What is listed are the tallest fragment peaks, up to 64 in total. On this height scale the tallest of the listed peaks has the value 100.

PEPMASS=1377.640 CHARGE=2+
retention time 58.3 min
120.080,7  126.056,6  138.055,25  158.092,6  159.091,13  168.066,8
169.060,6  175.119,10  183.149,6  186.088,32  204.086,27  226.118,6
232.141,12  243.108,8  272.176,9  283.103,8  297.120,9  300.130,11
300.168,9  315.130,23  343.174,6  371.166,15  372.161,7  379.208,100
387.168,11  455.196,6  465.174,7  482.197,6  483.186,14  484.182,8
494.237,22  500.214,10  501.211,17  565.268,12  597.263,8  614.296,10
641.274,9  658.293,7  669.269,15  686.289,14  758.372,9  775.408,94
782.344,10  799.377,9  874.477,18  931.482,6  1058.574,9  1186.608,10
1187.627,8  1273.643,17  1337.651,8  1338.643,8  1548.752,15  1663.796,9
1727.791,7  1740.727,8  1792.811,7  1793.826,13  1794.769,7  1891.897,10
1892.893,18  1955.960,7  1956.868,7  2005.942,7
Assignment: GQNAEWIVEDFQSGATM(ox)VPLADFGR (confidence 99%)
Modified residues: oxidation on M17 | Elemental formula: C121H180N32O40S | Theoretical neutral mass: 2753.2755 Da | Intensity explained: 67% | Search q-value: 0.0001 | Source protein: Aspergillopepsin, putaitve (AFUA_7G01200, Q4WAG2) | Precursor neutral mass: 2753.265 Da | Cleavage: one end was not made by the enzyme | Stretches of unproven order: G1-Q2, V8-E9, D10-Q12, S13-M17, P19-L20
Assigned peaks:
y3	379.208
y7	775.408
b2	186.088
int NAE	315.130
y4	494.237
y8	874.477
int NAEW	501.211
b4	371.166
b6-NH3	669.269
b5-NH3	483.186
b6	686.289
immonium W	159.091
y2	232.141
y5	565.268
int AEW	387.168
b3	300.130
b5	500.214
y1	175.119
b7-NH3	782.344
y16-CH4SO	1663.796
int NAE-H2O	297.120
b7	799.377
y7-NH3	758.372
int WI	300.168
int WI-CO	272.176
b3-NH3	283.103
y13 isotope	1338.643
int QN	243.108
y13	1337.651
y16	1727.791
immonium F	120.080
a6	658.293
b2-NH3	169.060
a4	343.174
b5-H2O	482.197
a2	158.092

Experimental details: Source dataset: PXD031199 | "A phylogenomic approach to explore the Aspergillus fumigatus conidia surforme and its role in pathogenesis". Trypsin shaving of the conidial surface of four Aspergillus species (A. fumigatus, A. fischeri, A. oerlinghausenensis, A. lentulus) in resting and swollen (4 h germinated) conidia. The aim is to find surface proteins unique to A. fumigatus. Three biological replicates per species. Conditions of this sample: material: conidial surface peptides (trypsin shaving); medium: potato dextrose agar. The peptides come from proteins digested with trypsin. The mass spectrometer was Q Exactive HF.